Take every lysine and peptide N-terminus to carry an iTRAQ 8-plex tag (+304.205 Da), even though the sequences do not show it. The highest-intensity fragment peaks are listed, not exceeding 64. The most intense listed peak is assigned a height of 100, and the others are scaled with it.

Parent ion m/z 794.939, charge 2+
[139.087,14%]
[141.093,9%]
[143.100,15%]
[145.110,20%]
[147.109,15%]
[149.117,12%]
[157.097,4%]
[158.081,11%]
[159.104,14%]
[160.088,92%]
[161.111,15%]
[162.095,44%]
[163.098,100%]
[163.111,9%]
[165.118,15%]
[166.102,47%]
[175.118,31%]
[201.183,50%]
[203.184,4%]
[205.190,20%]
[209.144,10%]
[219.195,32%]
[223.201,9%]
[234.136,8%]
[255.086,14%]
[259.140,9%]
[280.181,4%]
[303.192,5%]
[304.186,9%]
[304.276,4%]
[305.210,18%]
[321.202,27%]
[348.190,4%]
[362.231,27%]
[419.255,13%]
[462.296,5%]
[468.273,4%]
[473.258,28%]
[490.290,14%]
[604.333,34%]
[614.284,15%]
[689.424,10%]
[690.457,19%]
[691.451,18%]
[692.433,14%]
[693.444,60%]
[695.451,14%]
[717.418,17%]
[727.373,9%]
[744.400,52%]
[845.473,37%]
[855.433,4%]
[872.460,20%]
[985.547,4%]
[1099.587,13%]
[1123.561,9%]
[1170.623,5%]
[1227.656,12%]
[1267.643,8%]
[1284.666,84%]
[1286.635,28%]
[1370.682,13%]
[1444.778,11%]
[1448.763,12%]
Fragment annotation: y1 +R at 175.118, y7 at 744.400, y8 +Q at 872.460, y9 +I at 985.547, y10 +N at 1099.587, y11 +A at 1170.623, y12 +G at 1227.656, b1 +G at 362.231, b2 +G at 419.255, b3 +A at 490.290, b4 +N at 604.333, b5 +I at 717.418, b6 +Q at 845.473, y2-NH3 at 259.140, y7-NH3 at 727.373, y8-NH3 at 855.433, a3 at 462.296, a5 at 689.424, whole tag at 305.210
ID: GGANIQPAATQTR (0.99)
Bond coverage: 7 of 12
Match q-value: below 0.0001
Protein: Calsyntenin 3 (A0A3Q1GRC4)
Position in protein: 256-268
Taxon: Acanthochromis polyacanthus

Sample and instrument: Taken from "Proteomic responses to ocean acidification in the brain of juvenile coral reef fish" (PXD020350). The specimen is from Acanthochromis polyacanthus. The sample: material: whole brain; time: juvenile, 5 weeks old; extract: protein, tryptic peptides, SCX fractionated; mixed channels: control and elevated CO2 (short-term, long-term, inter-generational) for sensitive and tolerant parental phenotypes. Digestion was done with trypsin. Acquisition instrument: Q Exactive HF.